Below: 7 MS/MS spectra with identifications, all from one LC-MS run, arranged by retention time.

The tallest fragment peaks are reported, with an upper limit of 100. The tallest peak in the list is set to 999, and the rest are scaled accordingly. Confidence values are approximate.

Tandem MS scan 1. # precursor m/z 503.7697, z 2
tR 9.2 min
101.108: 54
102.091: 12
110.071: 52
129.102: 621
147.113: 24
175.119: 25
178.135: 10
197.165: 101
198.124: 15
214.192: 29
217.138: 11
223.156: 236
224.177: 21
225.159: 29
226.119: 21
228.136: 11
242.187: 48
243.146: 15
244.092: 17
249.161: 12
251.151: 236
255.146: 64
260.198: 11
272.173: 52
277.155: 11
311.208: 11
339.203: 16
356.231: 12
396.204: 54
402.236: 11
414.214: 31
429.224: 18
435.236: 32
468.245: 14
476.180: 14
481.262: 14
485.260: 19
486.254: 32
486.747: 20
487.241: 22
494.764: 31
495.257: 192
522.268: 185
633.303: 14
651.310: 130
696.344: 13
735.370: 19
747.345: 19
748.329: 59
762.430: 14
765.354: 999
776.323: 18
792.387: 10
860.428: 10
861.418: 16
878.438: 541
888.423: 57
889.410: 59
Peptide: KINESYPR (prob. 99%)
Molecular formula: C44H71N13O14
Intensity explained: 59%
Bond coverage: 7 of 7
Taxon: Methanococcus maripaludis
Assigned peaks: y1 at 175.119; y2 at 272.173; y3 at 435.236; y4 at 522.268; y5 at 651.310; y6 at 765.354; y7 at 878.438; b2 at 242.187; b3 at 356.231; b6 at 735.370; y2-NH3 at 255.146; y5-H2O at 633.303; y6-H2O at 747.345; y6-NH3 at 748.329; y7-H2O at 860.428; y7-NH3 at 861.418; b2-H2O at 224.177; b2-NH3 at 225.159; b3-NH3 at 339.203; b4-NH3 at 468.245; a1 at 101.108; a2 at 214.192; prec-H2O++ at 494.764; prec-NH3++ at 495.257; IN internal at 228.136; NE internal at 244.092

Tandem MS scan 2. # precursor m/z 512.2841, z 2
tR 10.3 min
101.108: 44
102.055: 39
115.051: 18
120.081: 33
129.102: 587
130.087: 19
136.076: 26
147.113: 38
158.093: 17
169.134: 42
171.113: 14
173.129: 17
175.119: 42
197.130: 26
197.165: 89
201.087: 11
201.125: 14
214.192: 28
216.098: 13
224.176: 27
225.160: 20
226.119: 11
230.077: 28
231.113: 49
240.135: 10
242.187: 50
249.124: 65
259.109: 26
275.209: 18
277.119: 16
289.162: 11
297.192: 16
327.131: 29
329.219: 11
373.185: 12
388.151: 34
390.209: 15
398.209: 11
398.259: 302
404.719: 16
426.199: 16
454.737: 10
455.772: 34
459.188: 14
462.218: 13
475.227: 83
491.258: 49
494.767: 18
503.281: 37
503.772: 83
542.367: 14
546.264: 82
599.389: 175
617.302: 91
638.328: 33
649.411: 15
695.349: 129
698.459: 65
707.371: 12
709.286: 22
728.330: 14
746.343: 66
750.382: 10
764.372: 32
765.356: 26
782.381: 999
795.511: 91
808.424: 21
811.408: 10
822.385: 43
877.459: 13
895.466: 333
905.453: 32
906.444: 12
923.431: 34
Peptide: KISGFTSQR (prob. 99%)
Molecular formula: C44H74N14O14
Intensity explained: 47%
Bond coverage: 7 of 8
Taxon: Methanococcus maripaludis
Assigned peaks: y1 at 175.119; y3 at 390.209; y4 at 491.258; y5 at 638.328; y6 at 695.349; y7 at 782.381; y8 at 895.466; b2 at 242.187; b3 at 329.219; y1-NH3 at 158.093; y3-NH3 at 373.185; y7-H2O at 764.372; y7-NH3 at 765.356; y8-H2O at 877.459; b2-H2O at 224.176; b2-NH3 at 225.160; a1 at 101.108; a2 at 214.192; prec-H2O++ at 503.281; prec-NH3++ at 503.772; IS-CO internal at 173.129; IS internal at 201.125; SQ internal at 216.098; FT-H2O internal at 231.113; FT internal at 249.124; imm F at 120.081

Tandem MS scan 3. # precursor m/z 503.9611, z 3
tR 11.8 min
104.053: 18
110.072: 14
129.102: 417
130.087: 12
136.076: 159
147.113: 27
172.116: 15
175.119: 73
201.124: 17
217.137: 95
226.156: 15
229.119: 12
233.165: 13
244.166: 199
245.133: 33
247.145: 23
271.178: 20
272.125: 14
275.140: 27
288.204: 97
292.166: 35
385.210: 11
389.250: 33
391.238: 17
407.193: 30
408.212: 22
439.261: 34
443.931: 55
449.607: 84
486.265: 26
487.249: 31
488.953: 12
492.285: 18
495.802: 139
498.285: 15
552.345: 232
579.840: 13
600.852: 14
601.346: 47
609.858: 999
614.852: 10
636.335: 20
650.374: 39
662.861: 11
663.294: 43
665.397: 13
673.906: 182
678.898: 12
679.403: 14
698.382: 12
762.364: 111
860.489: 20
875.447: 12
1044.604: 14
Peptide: YKDIIARPQHLR (prob. 99%)
Molecular formula: C68H112N22O17
Intensity explained: 62%
Bond coverage: 8 of 11
Taxon: Methanococcus maripaludis
Assigned peaks: y1 at 175.119; y2 at 288.204; y5 at 650.374; y7++ at 439.261; y8++ at 495.802; y9++ at 552.345; y10++ at 609.858; y11++ at 673.906; y11+++ at 449.607; b2 at 292.166; b3 at 407.193; y2-NH3 at 271.178; y10-H2O++ at 600.852; y10-NH3++ at 601.346; y11-NH3++ at 665.397; b2-NH3 at 275.140; prec-NH3+++ at 498.285; DI-CO internal at 201.124; DI internal at 229.119; imm H at 110.072; imm Y at 136.076

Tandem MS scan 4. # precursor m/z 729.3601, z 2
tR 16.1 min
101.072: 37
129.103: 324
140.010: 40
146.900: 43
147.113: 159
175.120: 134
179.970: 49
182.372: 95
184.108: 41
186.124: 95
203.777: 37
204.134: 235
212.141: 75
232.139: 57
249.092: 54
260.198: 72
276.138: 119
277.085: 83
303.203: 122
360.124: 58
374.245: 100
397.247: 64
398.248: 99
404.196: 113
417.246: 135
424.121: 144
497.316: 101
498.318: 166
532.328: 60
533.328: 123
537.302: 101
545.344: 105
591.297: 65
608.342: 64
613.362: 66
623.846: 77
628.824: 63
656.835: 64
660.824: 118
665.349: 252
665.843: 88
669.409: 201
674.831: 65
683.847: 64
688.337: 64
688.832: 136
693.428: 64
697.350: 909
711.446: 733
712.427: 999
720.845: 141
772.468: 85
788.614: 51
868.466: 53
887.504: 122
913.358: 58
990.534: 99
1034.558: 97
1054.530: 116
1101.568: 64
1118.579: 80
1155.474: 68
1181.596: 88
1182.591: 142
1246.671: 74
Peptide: M[Oxidation]KQDAM[Oxidation]LAYNLK (prob. 90%)
Molecular formula: C62H104N16O20S2
Intensity explained: 20%
Bond coverage: 8 of 11
Taxon: Methanococcus maripaludis
Assigned peaks: y1 at 147.113; y2 at 260.198; y3 at 374.245; y4 at 537.302; y5 at 608.342; y7 at 868.466; y9 at 1054.530; y10 at 1182.591; b2 at 276.138; b3 at 404.196; y1-H2O at 129.103; y9-CH4SO at 990.534; b2-CH4SO at 212.141; prec-NH3++ at 720.845; imm Q at 101.072
Likely interfering peptide: M[Oxidation]EM[Oxidation]FDNIKNVGK (2+), giving y2 at 204.134; b2 at 277.085; y3 at 303.203; y4 at 417.246; b3 at 424.121; y5 at 545.344; y7 at 772.468; y8 at 887.504; y10 at 1181.596

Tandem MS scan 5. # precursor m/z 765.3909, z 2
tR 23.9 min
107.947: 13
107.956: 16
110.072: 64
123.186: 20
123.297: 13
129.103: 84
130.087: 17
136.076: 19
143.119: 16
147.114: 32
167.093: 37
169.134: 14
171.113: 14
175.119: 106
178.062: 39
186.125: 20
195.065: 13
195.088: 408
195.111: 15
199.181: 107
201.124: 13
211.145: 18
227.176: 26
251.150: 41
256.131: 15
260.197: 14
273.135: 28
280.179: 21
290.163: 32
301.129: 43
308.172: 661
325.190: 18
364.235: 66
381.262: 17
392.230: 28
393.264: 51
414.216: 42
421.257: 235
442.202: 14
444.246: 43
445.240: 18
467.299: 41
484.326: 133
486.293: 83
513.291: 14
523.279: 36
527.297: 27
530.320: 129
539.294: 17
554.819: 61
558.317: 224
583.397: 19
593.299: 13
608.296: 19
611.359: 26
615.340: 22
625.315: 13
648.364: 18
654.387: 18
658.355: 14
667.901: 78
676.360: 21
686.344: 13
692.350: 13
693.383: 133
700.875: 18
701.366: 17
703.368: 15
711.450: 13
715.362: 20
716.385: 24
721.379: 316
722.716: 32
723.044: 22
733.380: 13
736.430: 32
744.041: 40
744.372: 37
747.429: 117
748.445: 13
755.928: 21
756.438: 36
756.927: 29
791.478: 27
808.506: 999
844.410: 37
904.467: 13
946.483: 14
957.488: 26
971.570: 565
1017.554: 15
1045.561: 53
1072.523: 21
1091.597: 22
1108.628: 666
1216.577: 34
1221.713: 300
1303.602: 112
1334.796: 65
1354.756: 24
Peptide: LISGSDIENDPELK (prob. 90%)
Molecular formula: C65H108N16O26
Intensity explained: 8%
Bond coverage: 9 of 13
Taxon: Methanococcus maripaludis
Assigned peaks: y1 at 147.114; y2 at 260.197; y4 at 486.293; y6 at 715.362; y7 at 844.410; y8 at 957.488; y9 at 1072.523; y11 at 1216.577; y12 at 1303.602; b2 at 227.176; y1-H2O at 129.103; y1-NH3 at 130.087; a2 at 199.181
Likely interfering peptide: GHLLHYPQVPLVR (2+), giving y1 at 175.119; b2 at 195.088; b3 at 308.172; b4 at 421.257; y4 at 484.326; b5 at 558.317; y5 at 583.397; y6 at 711.450; b6 at 721.379; y7 at 808.506; y8 at 971.570; b9 at 1045.561; y9 at 1108.628; y10 at 1221.713; y11 at 1334.796

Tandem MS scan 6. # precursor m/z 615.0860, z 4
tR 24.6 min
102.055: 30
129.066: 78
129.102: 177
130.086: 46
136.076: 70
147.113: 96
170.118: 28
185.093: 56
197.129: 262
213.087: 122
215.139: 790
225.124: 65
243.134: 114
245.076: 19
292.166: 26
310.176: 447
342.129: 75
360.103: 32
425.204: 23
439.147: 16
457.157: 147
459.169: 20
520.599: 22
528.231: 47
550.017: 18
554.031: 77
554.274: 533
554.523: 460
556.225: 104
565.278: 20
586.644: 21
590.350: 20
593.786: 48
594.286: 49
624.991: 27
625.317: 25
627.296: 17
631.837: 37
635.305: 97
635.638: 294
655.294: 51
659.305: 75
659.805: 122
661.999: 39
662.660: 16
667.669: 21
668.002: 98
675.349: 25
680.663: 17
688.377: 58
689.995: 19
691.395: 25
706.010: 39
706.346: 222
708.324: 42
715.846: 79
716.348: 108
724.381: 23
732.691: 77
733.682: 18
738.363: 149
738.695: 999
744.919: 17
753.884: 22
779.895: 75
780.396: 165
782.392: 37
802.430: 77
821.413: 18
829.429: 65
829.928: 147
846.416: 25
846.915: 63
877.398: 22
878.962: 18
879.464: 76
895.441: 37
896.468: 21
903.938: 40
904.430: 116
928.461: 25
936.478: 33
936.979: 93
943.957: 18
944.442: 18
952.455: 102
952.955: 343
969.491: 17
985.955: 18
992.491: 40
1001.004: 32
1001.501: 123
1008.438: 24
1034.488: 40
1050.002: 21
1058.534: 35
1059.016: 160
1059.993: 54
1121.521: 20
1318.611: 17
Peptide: RPPQDSTNRPLLLDYTDISKK (prob. 90%)
Molecular formula: C107H177N31O35
Intensity explained: 8%
Bond coverage: 8 of 20
Taxon: Methanococcus maripaludis
Assigned peaks: y1 at 147.113; y5 at 590.350; y6 at 691.395; y8 at 969.491; b7 at 782.392; b11++ at 631.837; b12++ at 688.377; b13++ at 744.919; b14++ at 802.430; y1-H2O at 129.102; y1-NH3 at 130.086; y8-NH3 at 952.455; imm Y at 136.076

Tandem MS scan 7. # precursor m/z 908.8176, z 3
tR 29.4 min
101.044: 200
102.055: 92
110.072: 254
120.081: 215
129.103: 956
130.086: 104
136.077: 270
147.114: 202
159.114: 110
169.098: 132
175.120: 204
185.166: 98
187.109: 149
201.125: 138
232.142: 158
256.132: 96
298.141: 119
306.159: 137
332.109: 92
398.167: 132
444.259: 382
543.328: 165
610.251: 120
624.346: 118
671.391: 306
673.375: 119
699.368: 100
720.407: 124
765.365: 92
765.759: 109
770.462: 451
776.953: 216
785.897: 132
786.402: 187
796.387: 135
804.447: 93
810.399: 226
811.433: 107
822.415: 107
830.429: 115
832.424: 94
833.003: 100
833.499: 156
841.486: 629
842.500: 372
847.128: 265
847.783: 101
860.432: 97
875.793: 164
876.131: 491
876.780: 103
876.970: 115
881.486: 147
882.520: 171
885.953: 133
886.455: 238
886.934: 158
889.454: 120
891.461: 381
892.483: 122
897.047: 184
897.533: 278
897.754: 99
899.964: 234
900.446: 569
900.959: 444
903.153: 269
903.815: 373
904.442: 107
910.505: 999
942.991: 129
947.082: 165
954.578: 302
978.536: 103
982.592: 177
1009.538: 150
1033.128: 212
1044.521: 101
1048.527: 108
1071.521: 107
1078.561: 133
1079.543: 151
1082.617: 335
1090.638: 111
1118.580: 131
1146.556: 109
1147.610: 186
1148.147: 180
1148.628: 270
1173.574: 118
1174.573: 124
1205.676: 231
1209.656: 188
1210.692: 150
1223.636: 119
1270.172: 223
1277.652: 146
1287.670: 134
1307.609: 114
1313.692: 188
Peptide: VSEDDDTAVKIINGGKQLAVQVPTAR (prob. 90%)
Molecular formula: C116H198N34O41
Intensity explained: 22%
Bond coverage: 11 of 25
Taxon: Methanococcus maripaludis
Assigned peaks: y1 at 175.120; y4 at 444.259; y5 at 543.328; y6 at 671.391; y7 at 770.462; y8 at 841.486; y9 at 954.578; y16++ at 833.003; y17++ at 897.047; b2 at 187.109; b11 at 1173.574; b17++ at 885.953; b2-H2O at 169.098; b3-H2O at 298.141; a2 at 159.114; prec-NH3+++ at 903.153; SED internal at 332.109; imm E at 102.055; y16++ 13C at 833.499; b17++ 13C at 886.455; b11 13C at 1174.573

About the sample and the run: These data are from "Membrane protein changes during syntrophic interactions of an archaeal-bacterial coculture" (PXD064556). Organisms in this study: Nitratidesulfovibrio vulgaris str. Hildenborough and Methanococcus maripaludis S2. The study examines how membrane proteins change when the methanogenic archaeon Methanococcus maripaludis grows in syntrophic coculture with the bacterium Desulfovibrio vulgaris. Monocultures of each partner and cocultures were grown anaerobically in CCMA medium to stationary phase, in 5 biological replicates each, and analysed by label-free proteomics. Sample details: treatment: monoculture; material: whole cells; medium: CCMA medium, anaerobic, 37 °C; time: stationary phase. Enzymatic digestion was performed using trypsin. How were the spectra acquired? On Orbitrap Exploris 480, using HCD.